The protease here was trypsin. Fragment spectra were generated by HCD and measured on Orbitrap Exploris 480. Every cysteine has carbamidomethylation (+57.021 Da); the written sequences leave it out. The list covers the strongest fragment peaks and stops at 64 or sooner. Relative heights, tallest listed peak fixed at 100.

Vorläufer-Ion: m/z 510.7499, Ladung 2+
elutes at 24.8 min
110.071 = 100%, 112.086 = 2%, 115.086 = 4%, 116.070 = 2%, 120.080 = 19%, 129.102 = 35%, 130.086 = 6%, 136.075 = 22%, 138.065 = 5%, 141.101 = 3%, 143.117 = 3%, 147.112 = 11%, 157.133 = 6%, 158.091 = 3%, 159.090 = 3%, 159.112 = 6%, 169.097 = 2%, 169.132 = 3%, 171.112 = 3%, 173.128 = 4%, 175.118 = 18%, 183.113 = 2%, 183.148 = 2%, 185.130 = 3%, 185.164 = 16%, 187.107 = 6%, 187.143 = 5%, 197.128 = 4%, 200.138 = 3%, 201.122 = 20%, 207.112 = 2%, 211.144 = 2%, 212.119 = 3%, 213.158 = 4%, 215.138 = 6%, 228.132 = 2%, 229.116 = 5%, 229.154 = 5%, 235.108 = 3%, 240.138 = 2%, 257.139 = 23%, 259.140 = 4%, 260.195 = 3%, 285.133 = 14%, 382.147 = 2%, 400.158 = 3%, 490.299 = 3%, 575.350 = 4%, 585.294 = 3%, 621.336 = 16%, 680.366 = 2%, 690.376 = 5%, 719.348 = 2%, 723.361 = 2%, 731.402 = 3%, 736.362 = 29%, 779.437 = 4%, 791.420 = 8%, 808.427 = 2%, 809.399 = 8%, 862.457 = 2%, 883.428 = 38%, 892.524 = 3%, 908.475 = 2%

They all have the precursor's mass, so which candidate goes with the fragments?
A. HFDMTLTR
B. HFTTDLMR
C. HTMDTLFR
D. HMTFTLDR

(A)

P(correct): 98%
Annotation:
imm. H: 110.071
y7: 883.428
y6: 736.362
a2: 257.139
imm. F: 120.080
y1: 175.118
y5: 621.336
b2: 285.133
TL internal: 215.138
TL-CO internal: 187.143
y2-NH3: 259.140
TL-H2O internal: 197.128
y1-NH3: 158.091
y4: 490.299
b3: 400.158
b3-H2O: 382.147
imm. R-NH3: 112.086